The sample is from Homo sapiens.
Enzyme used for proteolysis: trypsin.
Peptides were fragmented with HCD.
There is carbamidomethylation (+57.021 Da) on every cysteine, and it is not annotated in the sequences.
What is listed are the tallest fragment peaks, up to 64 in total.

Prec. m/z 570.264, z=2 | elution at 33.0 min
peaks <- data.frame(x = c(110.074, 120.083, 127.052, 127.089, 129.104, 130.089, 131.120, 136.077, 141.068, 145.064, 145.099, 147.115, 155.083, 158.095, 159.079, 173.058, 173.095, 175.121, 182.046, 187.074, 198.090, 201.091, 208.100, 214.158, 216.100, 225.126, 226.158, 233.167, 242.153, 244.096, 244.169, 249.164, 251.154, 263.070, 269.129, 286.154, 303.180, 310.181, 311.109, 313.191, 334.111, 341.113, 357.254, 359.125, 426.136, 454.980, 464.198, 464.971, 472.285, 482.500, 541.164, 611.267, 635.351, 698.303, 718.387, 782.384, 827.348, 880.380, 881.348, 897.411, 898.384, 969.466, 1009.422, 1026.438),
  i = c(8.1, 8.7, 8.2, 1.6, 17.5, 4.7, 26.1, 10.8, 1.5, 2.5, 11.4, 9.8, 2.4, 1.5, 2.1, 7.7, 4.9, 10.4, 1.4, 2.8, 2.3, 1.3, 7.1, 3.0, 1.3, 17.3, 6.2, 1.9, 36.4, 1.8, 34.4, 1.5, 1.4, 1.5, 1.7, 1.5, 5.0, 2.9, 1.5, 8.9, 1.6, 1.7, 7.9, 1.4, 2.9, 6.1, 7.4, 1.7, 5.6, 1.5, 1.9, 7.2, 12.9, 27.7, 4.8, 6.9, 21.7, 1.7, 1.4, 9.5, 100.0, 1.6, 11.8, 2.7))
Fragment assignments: {"y1 +R": 175.121, "y3 +CQ[Deamidated]": 464.198, "y4 +F": 611.267, "y5 +S": 698.303, "y6 +E": 827.348, "y7 +A": 898.384, "y8 +Q": 1026.438, "b2 +LQ": 242.153, "b3 +A": 313.191, "y1-NH3": 158.095, "y2-H2O": 286.154, "y7-H2O": 880.380, "y7-NH3": 881.348, "y8-NH3": 1009.422, "b2-NH3": 225.126, "a2": 214.158, "internal AE-CO": 173.095, "internal AE": 201.091, "immonium F": 120.083}
First choice: LQAESFCQ[Deamidated]R (almost certain, 99%)
Chemical formula: C47H74N14O17S | Calculated monoisotopic mass: 1138.5077 Da | Intensity explained: 52% | Bonds covered: 7 of 8 | Protein match: Dedicator of cytokinesis protein 8 (DOCK8, Q8NF50) | Position in protein: 385-393